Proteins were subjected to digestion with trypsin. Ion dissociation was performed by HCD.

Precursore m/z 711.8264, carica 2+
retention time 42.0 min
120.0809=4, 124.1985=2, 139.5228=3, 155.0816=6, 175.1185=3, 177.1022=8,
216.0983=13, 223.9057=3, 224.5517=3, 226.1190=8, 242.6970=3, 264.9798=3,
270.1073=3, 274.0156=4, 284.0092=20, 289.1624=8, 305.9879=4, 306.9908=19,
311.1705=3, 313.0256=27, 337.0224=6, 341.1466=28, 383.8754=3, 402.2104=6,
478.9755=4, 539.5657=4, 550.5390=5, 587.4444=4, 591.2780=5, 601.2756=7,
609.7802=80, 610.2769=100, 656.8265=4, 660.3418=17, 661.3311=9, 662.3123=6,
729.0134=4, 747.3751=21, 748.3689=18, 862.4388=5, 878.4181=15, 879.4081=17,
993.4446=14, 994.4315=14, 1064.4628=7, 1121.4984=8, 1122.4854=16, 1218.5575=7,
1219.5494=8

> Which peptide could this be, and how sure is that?
GFPGADMSGSLNNR [secure]

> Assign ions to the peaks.
120.0809 = immonium F, 175.1185 = y1, 177.1022 = a2, 226.1190 = int. PGA, 289.1624 = y2, 341.1466 = int. PGAD, 601.2756 = y12-NH3(2+), 609.7802 = y12(2+), 610.2769 = y12(2+) M+1, 660.3418 = y6, 747.3751 = y7, 878.4181 = y8, 993.4446 = y9, 1121.4984 = y11, 1218.5575 = y12